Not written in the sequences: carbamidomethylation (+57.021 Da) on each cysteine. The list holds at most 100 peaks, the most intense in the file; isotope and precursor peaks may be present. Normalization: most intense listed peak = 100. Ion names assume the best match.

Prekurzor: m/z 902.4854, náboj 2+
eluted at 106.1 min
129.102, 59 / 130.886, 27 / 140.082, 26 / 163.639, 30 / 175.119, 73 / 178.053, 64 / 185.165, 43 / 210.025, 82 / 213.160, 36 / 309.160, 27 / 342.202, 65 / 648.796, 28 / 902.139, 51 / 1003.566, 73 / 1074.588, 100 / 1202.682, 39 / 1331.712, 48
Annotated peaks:
y1 +R	175.119
y10	1074.588
y11 +K	1202.682
b2 +VL	213.160
b3 +E	342.202
a2	185.165
Call: VLEMEKAAQSLSTLQR (confidence 90%)
Modified residues: none; Formula: C76H134N22O26S; Precursor mass error: +0.1 ppm; Intensity explained: 41%; Bond coverage: 5 of 15; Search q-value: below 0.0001; Source protein: Mitochondrial RNA binding complex 1 subunit (LtaPh_1615700, A0A640KEJ1); Position in protein: 391-406; Measured neutral mass: 1802.956 Da; Residues whose order the peaks leave open: V1-L2, M4-E5, A7-Q15

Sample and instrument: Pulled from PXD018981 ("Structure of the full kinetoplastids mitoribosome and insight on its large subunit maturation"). Species listed for the study: Leishmania tarentolae and Trypanosoma cruzi cruzi. Protease used: trypsin. Spectra were recorded on Q Exactive using HCD fragmentation.